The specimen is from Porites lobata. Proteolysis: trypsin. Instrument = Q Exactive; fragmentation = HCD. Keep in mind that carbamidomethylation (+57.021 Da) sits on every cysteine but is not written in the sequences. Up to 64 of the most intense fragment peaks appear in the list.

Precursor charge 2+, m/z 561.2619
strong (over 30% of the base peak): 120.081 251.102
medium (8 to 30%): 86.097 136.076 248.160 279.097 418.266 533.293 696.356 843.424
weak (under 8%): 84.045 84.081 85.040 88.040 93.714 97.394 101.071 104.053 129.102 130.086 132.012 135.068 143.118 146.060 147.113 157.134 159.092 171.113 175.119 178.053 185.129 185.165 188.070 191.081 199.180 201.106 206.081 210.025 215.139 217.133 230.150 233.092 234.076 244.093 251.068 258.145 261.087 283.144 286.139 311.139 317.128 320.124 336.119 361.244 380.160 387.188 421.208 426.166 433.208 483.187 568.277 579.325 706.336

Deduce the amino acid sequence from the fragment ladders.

The precursor has m/z 561.2619 and charge 2+, which gives a neutral mass of 1120.509 Da.

From the C-terminus, the y series, with water plus one proton (19.018) as its origin:
y1 147.113: +128.095 = K
y2 248.160: +101.047 = T
y3 361.244: +113.084 = L/I
y4 418.266: +57.022 = G
y5 533.293: +115.027 = D
y6 696.356: +163.063 = Y
y7 843.424: +147.068 = F
Gap between the last y ion and the whole peptide (MH+): 278.09 = a gap that fits D + Y, or F + M, or M + M(+15.99) (order open)

b-ion series, N-terminus onward, starting at 1.007 (a proton):
b2 279.097: +278.090 = a gap that fits D + Y, or F + M, or M + M(+15.99) (order open)
b3 426.166: +147.069 = F

Combined: [278.090 Da]FYDGLTK. These steps give only the mass of each gap. I and L are not distinguished.

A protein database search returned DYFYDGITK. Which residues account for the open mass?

278.090 = DY (calculated 278.090)
The whole peptide comes to 1120.508 Da, against 1120.509 measured.

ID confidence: 99%
Assigned peaks: {"84.08": "K-NH3 immonium", "86.10": "L/I immonium", "88.04": "a1", "120.08": "F immonium", "129.10": "y1-H2O", "130.09": "y1-NH3", "136.08": "Y immonium", "143.12": "internal GI-CO", "147.11": "y1", "171.11": "internal GI", "215.14": "internal IT", "230.15": "y2-H2O", "248.16": "y2", "251.10": "a2", "258.15": "y5-H2O 2+", "261.09": "b2-H2O", "279.10": "b2", "283.14": "internal YF-CO", "286.14": "internal DGI", "311.14": "internal YF", "336.12": "internal YDG", "361.24": "y3", "387.19": "internal DGIT", "418.27": "y4", "426.17": "b3", "483.19": "internal FYDG", "533.29": "y5", "696.36": "y6", "843.42": "y7"}